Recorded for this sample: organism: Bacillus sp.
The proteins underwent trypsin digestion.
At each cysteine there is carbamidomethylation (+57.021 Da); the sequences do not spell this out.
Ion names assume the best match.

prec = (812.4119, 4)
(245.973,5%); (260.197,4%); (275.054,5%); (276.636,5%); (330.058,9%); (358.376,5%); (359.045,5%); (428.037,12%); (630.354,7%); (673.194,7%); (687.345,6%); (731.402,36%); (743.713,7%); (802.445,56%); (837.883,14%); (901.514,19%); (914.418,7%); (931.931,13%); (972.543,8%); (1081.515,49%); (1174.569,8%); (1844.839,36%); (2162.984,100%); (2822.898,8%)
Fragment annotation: y(2) +IK (260.197); y(6) (630.354); y(7) +T (731.402); y(8) +A (802.445); y(9) +V (901.514); y(10) +A (972.543); b(16)^2 (837.883); b(18)^2 +ST (931.931); b(21)^2 +IAD (1081.515); b(18)-H2O (1844.839)
Rank 1: AGYTAVISHRSGETEDSTIADIAVATNAGQIK - 90%
Modified residues: none
Elemental formula: C137H224N40O51
Intensity explained: 56%